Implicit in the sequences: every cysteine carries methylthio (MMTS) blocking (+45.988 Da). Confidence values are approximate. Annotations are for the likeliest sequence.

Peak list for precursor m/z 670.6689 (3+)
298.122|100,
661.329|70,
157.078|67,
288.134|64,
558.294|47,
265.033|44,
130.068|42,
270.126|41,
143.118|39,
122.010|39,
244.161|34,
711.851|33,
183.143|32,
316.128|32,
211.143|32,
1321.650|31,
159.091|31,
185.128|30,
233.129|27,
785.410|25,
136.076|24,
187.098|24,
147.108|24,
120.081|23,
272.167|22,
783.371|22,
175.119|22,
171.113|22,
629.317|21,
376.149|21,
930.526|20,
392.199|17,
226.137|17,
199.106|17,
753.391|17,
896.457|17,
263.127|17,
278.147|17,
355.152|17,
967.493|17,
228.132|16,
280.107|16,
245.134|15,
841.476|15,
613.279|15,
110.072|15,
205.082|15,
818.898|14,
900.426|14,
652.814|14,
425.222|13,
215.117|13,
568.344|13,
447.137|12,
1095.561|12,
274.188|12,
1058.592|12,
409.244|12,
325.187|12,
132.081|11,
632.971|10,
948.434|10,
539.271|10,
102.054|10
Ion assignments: 175.119 (y1 +R) | 274.188 (y2 +V) | 783.371 (y6) | 896.457 (y7 +L) | 967.493 (y8 +A) | 1095.561 (y9 +Q) | 1321.650 (y11 +PE) | 661.329 (y11^2) | 711.851 (y12^2 +T) | 818.898 (y14^2 +DV) | 900.426 (y15^2 +Y) | 632.971 (y16^3 +P) | 211.143 (b2 +LP) | 539.271 (y9-18^2) | 652.814 (y11-17^2) | 376.149 (internal PYD) | 102.054 (imm E) | 110.072 (imm H) | 136.076 (imm Y)
Call: LPYDVTPEQALNHEEVR
Estimated confidence: high
PTMs: none | Elemental formula: C88H136N24O30 | Calculated mass: 2008.9854 Da | Intensity explained: 25% | Backbone bonds with an ion: 11 of 16 | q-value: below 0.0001 | Source protein: IQ motif containing GTPase activating protein 3 (IQGAP1, A0A8V0WZC4) | Protein's organism: Gallus gallus | Observed mass: 2008.985 Da | Order not fixed by the main ion series: D4-V5, P7-E8, N12-E15

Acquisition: Derived from Gallus gallus. Experimental condition: strain: specific-pathogen-free White Leghorn; material: spleen; time: 4 days post-infection. The sample was digested using trypsin. The mass spectrometer was Q Exactive.